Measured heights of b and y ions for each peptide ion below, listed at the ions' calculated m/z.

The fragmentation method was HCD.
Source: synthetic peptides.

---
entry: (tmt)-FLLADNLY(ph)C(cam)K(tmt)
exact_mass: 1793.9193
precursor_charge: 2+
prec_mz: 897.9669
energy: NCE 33
peak_mz: [376.28, 377.24, 490.32, 536.31, 603.41, 674.44, 779.34, 789.47, 892.42, 903.51, 1006.46, 1016.60, 1121.49, 1192.53, 1259.63, 1305.61, 1418.70, 1419.66]
abundance: [38, 90, 100, 36, 88, 47, 28, 100, 18, 24, 74, 12, 33, 46, 8, 28, 20, 15]
assignment: ["y1", "b1", "b2", "y2", "b3", "b4", "y3", "b5", "y4", "b6", "y5", "b7", "y6", "y7", "b8", "y8", "y9", "b9"]

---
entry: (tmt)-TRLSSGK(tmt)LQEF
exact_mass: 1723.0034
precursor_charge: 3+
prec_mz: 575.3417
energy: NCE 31
peak_mz: [166.09, 244.16, 295.13, 344.22, 387.74, 423.19, 594.88, 651.42, 715.45, 779.97, 831.49, 950.55, 1037.58, 1124.61, 1237.70]
abundance: [100, 42, 16, 11, 11, 16, 58, 74, 95, 58, 16, 32, 26, 16, 21]
assignment: ["y1", "b2++", "y2", "b4++", "b5++", "y3", "b7++", "b8++", "b9++", "b10++", "b6", "y6", "y7", "y8", "y9"]

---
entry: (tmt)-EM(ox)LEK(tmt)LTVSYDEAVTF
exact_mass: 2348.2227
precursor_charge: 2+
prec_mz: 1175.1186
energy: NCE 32
peak_mz: [166.09, 267.13, 359.21, 506.25, 709.92, 748.37, 753.44, 834.97, 892.48, 957.00, 992.52, 1042.06, 1092.58, 1105.63, 1218.72, 1319.76, 1418.83]
abundance: [2, 10, 7, 2, 20, 3, 14, 6, 47, 64, 100, 59, 14, 2, 2, 2, 2]
assignment: ["y1", "y2", "b1", "b2", "b8++", "b4", "b9++", "b10++", "b11++", "b12++", "b13++", "b14++", "b15++", "b5", "b6", "b7", "b8"]

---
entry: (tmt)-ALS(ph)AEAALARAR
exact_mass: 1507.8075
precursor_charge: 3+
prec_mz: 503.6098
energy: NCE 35
peak_mz: [175.12, 237.15, 246.16, 293.69, 301.21, 329.21, 364.73, 402.26, 414.29, 429.25, 464.77, 473.29, 586.38, 632.34, 657.42, 667.86, 728.45, 781.37]
abundance: [35, 5, 7, 10, 15, 8, 100, 4, 9, 6, 30, 14, 13, 3, 15, 3, 6, 6]
assignment: ["y1", "y4++", "y2", "y5++", "b1", "y6++", "y7++", "y3", "b2", "y8++", "y9++", "y4", "y5", "b10++", "y6", "b11++", "y7", "b5"]

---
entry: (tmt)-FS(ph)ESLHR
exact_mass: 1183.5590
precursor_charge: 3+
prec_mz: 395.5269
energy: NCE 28
peak_mz: [156.59, 175.12, 213.13, 256.65, 312.18, 377.24, 425.26, 512.29, 760.31]
abundance: [22, 31, 17, 21, 100, 11, 36, 27, 2]
assignment: ["y2++", "y1", "y3++", "y4++", "y2", "b1", "y3", "y4", "b4"]

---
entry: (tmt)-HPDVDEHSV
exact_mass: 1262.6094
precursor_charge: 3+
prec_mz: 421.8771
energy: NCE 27
peak_mz: [118.09, 184.12, 205.12, 290.16, 339.69, 342.18, 367.23, 397.21, 449.20, 461.73, 471.22, 530.26, 579.31, 586.25, 685.32, 793.40, 800.34, 922.45]
abundance: [3, 12, 20, 46, 5, 5, 100, 25, 38, 28, 5, 10, 8, 11, 9, 4, 11, 12]
assignment: ["y1", "b1++", "y2", "b3++", "b4++", "y3", "b1", "b5++", "y8++", "b6++", "y4", "b7++", "b3", "y5", "y6", "b5", "y7", "b6"]

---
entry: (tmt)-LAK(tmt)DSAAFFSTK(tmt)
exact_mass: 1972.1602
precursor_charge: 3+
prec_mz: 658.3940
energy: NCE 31
peak_mz: [343.25, 356.22, 376.28, 386.28, 414.29, 443.79, 477.32, 487.31, 522.83, 558.34, 564.36, 631.88, 705.41, 711.42, 748.93, 780.45, 799.45, 815.96, 858.49, 886.58, 929.53, 973.61, 1000.57, 1044.65, 1087.60, 1115.68, 1202.63, 1262.75, 1409.82]
abundance: [10, 1, 14, 5, 3, 100, 18, 16, 39, 67, 49, 75, 41, 45, 17, 7, 6, 22, 28, 4, 19, 1, 6, 3, 41, 6, 4, 4, 2]
assignment: ["b1", "y4++", "y1", "b3++", "b2", "b4++", "y2", "b5++", "b6++", "b7++", "y3", "b8++", "b9++", "y4", "b10++", "y10++", "b11++", "y11++", "y5", "b4", "y6", "b5", "y7", "b6", "y8", "b7", "y9", "b8", "b9"]

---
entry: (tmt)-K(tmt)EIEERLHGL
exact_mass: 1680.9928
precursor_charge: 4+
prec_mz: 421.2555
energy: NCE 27
peak_mz: [132.10, 189.12, 294.22, 298.19, 326.18, 358.74, 362.71, 415.25, 452.95, 479.80, 483.77, 498.63, 517.64, 544.32, 678.92, 853.45]
abundance: [13, 25, 2, 4, 4, 14, 47, 26, 19, 73, 4, 100, 70, 5, 2, 1]
assignment: ["y1", "y2", "b1++", "y5++", "y3", "b2++", "y6++", "b6+++", "b7+++", "b4++", "y8++", "b8+++", "b9+++", "b5++", "b7++", "y7"]

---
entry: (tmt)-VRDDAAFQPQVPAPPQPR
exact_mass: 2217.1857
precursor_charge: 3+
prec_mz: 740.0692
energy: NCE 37
peak_mz: [175.12, 249.15, 272.17, 297.67, 300.69, 329.24, 358.20, 381.72, 393.72, 429.24, 485.34, 497.28, 502.77, 566.80, 594.34, 600.37, 615.33, 665.37, 679.36, 715.39, 728.89, 762.43, 786.43, 812.94, 857.47, 861.49, 989.55, 1004.54, 1086.61, 1132.59, 1357.71]
abundance: [2, 2, 5, 20, 3, 1, 14, 3, 3, 8, 1, 8, 13, 64, 24, 3, 11, 22, 29, 8, 4, 100, 2, 1, 6, 12, 3, 10, 18, 16, 2]
assignment: ["y1", "y4++", "y2", "y5++", "b3++", "b1", "b4++", "y7++", "b5++", "b6++", "b2", "y4", "b7++", "b8++", "y5", "b3", "b9++", "y6", "b10++", "b4", "b11++", "y7", "b5", "b13++", "b6", "y8", "y9", "b7", "y10", "b8", "b10"]

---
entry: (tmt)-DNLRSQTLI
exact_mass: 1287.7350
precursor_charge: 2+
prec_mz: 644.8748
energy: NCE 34
peak_mz: [245.19, 345.20, 364.72, 408.23, 459.24, 472.26, 522.79, 572.32, 579.33, 944.55]
abundance: [40, 80, 60, 20, 20, 20, 80, 20, 100, 40]
assignment: ["y2", "b1", "b4++", "b5++", "b2", "b6++", "b7++", "b3", "b8++", "y8"]

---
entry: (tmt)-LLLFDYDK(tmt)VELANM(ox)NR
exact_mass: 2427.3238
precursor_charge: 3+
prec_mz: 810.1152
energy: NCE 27
peak_mz: [175.12, 289.16, 343.25, 436.20, 456.34, 550.24, 569.42, 621.28, 660.37, 716.49, 717.88, 733.94, 734.36, 783.47, 799.41, 831.52, 847.99, 856.93, 863.40, 904.53, 930.46, 940.05, 962.47, 987.00, 994.58, 997.07, 1043.55, 1070.59, 1109.61, 1127.61]
abundance: [7, 2, 19, 1, 14, 3, 13, 4, 96, 4, 4, 16, 7, 33, 100, 51, 28, 6, 7, 14, 13, 13, 4, 15, 1, 5, 23, 3, 32, 7]
assignment: ["y1", "y2", "b1", "y3", "b2", "y4", "b3", "y5", "y9++", "b4", "y10++", "b8++", "y6", "b9++", "y11++", "b5", "b10++", "y12++", "y7", "b11++", "y13++", "b12++", "y8", "y14++", "b6", "b13++", "y15++", "b14++", "b7", "b15++"]

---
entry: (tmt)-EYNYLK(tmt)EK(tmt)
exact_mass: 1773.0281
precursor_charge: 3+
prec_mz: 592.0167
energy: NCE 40
peak_mz: [359.21, 376.28, 431.79, 488.33, 505.32, 522.28, 569.87, 626.89, 635.37, 636.32, 699.89, 708.42, 799.38, 862.58, 912.47, 975.66, 1138.72, 1252.77]
abundance: [100, 82, 15, 20, 61, 39, 22, 29, 19, 79, 27, 54, 59, 28, 39, 15, 6, 4]
assignment: ["b1", "y1", "y3++", "y4++", "y2", "b2", "y5++", "y6++", "b6++", "b3", "b7++", "y7++", "b4", "y3", "b5", "y4", "y5", "y6"]

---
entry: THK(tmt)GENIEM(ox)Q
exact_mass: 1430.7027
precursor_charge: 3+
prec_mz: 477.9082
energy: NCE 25
peak_mz: [147.08, 239.11, 294.11, 298.69, 391.72, 423.15, 448.74, 505.29, 569.81, 643.32, 782.44, 896.48]
abundance: [39, 9, 17, 9, 3, 2, 27, 57, 100, 66, 2, 1]
assignment: ["y1", "b2", "y2", "b3++", "b5++", "y3", "b6++", "b7++", "b8++", "b9++", "b5", "b6"]

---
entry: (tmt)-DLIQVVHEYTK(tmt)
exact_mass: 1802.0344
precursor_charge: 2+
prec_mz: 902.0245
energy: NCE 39
peak_mz: [345.20, 376.28, 453.75, 458.28, 477.32, 517.81, 571.37, 640.39, 699.42, 769.43, 798.49, 897.56, 906.49, 1005.56, 1034.62, 1104.63, 1163.66, 1232.68, 1345.77]
abundance: [68, 40, 6, 75, 32, 5, 57, 47, 100, 44, 67, 48, 65, 34, 15, 16, 11, 10, 6]
assignment: ["b1", "y1", "y5++", "b2", "y2", "b7++", "b3", "y3", "b4", "y4", "b5", "b6", "y5", "y6", "b7", "y7", "b8", "y8", "y9"]